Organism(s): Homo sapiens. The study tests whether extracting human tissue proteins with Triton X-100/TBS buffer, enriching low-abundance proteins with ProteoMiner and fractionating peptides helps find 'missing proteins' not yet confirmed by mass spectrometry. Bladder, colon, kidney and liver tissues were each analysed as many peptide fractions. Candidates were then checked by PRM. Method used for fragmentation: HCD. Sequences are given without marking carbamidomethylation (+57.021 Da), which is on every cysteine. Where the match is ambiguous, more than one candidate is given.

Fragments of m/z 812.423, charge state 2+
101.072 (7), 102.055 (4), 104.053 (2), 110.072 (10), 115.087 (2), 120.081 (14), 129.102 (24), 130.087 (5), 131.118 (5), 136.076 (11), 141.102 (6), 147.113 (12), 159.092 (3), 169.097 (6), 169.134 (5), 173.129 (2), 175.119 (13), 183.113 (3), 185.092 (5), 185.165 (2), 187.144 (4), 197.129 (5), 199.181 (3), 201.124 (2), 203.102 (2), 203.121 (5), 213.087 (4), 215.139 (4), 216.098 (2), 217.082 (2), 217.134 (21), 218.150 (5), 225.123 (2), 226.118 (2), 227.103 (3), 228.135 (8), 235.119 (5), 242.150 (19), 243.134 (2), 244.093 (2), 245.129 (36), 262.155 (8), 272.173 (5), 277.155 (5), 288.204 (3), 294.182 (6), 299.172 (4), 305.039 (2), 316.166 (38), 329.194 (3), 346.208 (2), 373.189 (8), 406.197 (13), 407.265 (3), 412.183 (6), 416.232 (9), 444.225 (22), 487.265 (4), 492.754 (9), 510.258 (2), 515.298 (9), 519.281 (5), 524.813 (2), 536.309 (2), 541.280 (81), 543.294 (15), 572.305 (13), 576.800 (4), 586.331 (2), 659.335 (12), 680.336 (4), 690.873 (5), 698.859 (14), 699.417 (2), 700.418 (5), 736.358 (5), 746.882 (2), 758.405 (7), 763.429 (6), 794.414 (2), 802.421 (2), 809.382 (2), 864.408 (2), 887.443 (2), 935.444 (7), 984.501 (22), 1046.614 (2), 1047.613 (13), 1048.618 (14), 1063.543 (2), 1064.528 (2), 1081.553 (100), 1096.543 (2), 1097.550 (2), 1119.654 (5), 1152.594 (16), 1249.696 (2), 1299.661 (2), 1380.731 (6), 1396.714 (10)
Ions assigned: a2 at 101.07 | imm. E at 102.06 | imm. F at 120.08 | y1-H2O at 129.10 | y1-NH3 at 130.09 | int(AP-CO) at 141.10 | y1 at 147.11 | int(AP) at 169.10 | int(VP-CO) at 169.13 | int(SP) at 185.09 | int(VP) at 197.13 | y2-NH3 at 201.12 | int(PF-CO) at 217.13 | y2 at 218.15 | int(PE) at 227.10 | b3 at 228.14 | int(PF) at 245.13 | int(PFA) at 316.17 | y3 at 346.21 | y8^2 at 444.23 | y9^2 at 492.75 | int(PPEVS) at 510.26 | a6 at 515.30 | y10^2 at 541.28 | b6 at 543.29 | y5 at 572.31 | y11^2 at 576.80 | y6 at 659.34 | y13^2 at 698.86 | y7 at 758.41 | y8 at 887.44 | y9 at 984.50 | y10-H2O at 1063.54 | y10-NH3 at 1064.53 | y10 at 1081.55 | y11 at 1152.59 | y12 at 1299.66 | y13 at 1396.71
Putative IDs:
- GAVPFAPPEVSPEQAK	0.99
Mods: none | Formula: C74H114N18O23 | Monoisotopic mass: 1622.8304 Da | Share of listed intensity explained: 65% | Protein match: Uncharacterized protein FLJ45252 (Q6ZSR9) | Protein positions: 83-98 | Organism: Homo sapiens